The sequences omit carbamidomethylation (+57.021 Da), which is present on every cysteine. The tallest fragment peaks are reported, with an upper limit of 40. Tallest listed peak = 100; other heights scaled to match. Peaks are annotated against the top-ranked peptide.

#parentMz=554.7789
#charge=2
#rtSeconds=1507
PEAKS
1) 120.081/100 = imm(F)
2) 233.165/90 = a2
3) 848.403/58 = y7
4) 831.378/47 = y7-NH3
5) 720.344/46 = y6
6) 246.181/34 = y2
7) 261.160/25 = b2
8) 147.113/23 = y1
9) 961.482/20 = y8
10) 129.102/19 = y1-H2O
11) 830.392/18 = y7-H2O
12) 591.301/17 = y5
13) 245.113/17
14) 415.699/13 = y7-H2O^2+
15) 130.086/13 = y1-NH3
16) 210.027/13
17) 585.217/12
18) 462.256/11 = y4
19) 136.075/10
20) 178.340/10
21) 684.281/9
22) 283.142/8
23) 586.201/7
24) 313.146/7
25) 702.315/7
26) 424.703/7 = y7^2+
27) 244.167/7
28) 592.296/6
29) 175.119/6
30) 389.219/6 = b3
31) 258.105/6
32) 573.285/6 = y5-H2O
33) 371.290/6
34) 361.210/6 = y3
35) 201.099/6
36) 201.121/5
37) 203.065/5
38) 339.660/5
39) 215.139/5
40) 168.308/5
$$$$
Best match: FLQEETDVK (confidence 0.99)
PTMs: none
Formula: C49H77N11O18
Explained intensity: 77%
Bond coverage: 8 of 8
Species: Arabidopsis thaliana
Measured neutral mass: 1107.543 Da

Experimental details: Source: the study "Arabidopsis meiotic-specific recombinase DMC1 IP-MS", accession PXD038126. The sample analysed here came from Arabidopsis thaliana. Conditions of this sample: treatment: anti-FLAG immunoprecipitation. The sample was digested using trypsin. Recorded with HCD fragmentation (instrument: Orbitrap Fusion Lumos).